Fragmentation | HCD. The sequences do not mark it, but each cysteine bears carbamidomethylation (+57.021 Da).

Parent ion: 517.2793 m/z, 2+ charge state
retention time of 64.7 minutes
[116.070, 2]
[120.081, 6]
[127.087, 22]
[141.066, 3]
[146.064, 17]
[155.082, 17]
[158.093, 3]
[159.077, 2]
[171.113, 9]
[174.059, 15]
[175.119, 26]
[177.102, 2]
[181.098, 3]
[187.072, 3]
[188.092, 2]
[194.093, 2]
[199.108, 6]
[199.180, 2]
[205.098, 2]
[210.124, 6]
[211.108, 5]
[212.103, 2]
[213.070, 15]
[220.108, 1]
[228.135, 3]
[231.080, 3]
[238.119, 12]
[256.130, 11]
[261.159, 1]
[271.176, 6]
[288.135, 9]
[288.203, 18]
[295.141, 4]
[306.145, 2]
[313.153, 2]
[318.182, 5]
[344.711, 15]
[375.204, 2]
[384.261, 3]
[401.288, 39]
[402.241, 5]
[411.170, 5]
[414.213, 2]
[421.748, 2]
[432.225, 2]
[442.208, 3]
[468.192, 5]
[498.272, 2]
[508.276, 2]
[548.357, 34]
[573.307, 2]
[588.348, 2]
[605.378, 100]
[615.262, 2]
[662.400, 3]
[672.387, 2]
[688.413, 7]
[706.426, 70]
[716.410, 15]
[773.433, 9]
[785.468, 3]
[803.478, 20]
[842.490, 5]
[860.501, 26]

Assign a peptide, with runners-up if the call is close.
[+42.0106]-MGPTGFLLR (99%)

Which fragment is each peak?
120.081 is immonium F, 127.087 is internal GP-CO, 141.066 is internal TG-H2O, 146.064 is a1, 155.082 is internal GP, 158.093 is y1-NH3, 159.077 is internal TG, 171.113 is internal PT-CO, 174.059 is b1, 175.119 is y1, 177.102 is internal GF-CO, 181.098 is internal PT-H2O, 199.108 is internal PT, 205.098 is internal GF, 213.070 is b2-H2O, 231.080 is b2, 238.119 is internal GPT-H2O, 256.130 is internal GPT, 261.159 is internal FL, 271.176 is y2-NH3, 288.135 is internal TGF-H2O, 288.203 is y2, 306.145 is internal TGF, 313.153 is internal GPTG, 318.182 is internal GFL, 344.711 is y6-H2O^2, 384.261 is y3-NH3, 401.288 is y3, 402.241 is y7^2, 411.170 is b4-H2O, 421.748 is y8-H2O^2, 468.192 is b5-H2O, 508.276 is parent-H2O^2, 548.357 is y4, 588.348 is y5-NH3, 605.378 is y5, 615.262 is b6-H2O, 688.413 is y6-H2O, 706.426 is y6, 785.468 is y7-H2O, 803.478 is y7, 842.490 is y8-H2O, 860.501 is y8

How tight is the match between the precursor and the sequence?
The mass error is +1.4 ppm, as the calculated m/z is 517.2786.

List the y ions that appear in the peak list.
y1, y2, y3, y4, y5, y6, y7 and y8.

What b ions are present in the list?
b1 and b2.